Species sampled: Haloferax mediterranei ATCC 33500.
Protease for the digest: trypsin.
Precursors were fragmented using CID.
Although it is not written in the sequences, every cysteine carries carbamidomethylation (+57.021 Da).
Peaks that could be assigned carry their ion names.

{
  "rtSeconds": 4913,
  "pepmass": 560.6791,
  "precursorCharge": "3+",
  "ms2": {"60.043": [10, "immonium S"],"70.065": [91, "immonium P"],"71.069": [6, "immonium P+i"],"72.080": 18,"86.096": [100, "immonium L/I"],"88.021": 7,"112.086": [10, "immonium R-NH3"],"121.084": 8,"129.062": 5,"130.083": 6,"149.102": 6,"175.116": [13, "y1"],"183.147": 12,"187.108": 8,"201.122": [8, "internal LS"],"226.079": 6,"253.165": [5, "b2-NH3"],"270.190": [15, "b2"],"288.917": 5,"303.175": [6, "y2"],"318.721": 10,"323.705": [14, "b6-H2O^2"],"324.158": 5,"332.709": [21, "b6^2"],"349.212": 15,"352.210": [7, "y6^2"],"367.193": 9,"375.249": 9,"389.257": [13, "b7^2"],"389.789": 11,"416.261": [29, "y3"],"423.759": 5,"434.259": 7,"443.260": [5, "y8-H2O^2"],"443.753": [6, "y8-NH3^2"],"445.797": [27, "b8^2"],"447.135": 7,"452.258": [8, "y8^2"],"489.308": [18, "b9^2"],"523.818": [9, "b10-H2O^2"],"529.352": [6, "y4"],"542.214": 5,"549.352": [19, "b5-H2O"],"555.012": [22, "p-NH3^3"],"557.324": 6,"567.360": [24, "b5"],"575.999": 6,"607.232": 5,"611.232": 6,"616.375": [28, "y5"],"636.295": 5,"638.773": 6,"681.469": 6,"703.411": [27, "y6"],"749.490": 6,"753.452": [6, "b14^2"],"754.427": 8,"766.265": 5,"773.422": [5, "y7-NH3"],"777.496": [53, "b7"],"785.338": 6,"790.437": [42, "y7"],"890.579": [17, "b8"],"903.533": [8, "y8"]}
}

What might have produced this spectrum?
IRPLSPLLSSSLLQR, 0.99